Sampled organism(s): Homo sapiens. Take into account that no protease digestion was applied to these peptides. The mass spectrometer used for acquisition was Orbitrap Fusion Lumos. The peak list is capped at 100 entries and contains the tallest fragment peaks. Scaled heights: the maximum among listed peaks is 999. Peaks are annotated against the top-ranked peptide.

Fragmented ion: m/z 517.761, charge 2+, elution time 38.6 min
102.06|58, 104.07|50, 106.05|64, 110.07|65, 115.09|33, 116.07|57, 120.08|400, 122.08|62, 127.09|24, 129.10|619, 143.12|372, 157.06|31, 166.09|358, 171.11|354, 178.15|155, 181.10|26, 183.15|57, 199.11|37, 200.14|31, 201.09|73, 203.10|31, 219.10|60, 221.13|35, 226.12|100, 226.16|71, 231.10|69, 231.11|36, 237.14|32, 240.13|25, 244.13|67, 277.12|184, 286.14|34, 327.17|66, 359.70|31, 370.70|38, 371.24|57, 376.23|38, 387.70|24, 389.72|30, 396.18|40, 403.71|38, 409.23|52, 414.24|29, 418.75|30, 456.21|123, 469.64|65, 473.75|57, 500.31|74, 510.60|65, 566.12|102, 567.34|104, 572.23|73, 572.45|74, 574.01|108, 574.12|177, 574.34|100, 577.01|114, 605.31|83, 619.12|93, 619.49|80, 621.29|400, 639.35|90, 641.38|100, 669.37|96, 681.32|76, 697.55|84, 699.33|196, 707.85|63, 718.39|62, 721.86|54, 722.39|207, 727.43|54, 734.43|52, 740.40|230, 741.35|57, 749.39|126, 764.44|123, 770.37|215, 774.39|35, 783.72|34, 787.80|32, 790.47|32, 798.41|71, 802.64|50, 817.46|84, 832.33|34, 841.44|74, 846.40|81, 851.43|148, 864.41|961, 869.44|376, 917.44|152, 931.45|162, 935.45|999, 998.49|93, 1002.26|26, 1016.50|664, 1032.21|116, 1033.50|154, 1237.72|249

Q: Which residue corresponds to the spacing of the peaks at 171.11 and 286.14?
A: Gap of 115.03 observed, consistent with residue mass 115.03 for aspartate (D).

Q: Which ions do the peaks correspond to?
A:
- 166.09: y1
- 396.18: y3
- 621.29: y5
- 749.39: y6
- 864.41: y7
- 935.45: y8
- 171.11: b2
- 286.14: b3
- 414.24: b4
- 639.35: b6
- 740.40: b7
- 370.70: b7++
- 869.44: b8
- 277.12: y2-H2O
- 846.40: y7-H2O
- 917.44: y8-H2O
- 199.11: b4-NH3++
- 722.39: b7-H2O
- 851.43: b8-H2O
- 143.12: a2
- 841.44: a8
- 203.10: internal-TE-CO
- 226.12: internal-PQ
- 226.16: internal-KP
- 231.10: internal-TE
- 244.13: internal-DK
- 327.17: internal-PQT
- 456.21: internal-PQTE
- 102.06: imm(E)
- 120.08: imm(F)

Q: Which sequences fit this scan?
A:
1. VADKPQTEF - confident, 99%

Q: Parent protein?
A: Tripartite motif-containing protein 72 (TRIM72, Q6ZMU5), residues 229 to 237.

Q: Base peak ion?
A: m/z 935.45 is assigned as y8, that is, the last 8 residues (ADKPQTEF), charge 1+.

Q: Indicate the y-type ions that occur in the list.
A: y1, y3, y5, y6, y7 and y8.

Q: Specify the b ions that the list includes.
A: b2, b3, b4, b6, b7 and b8.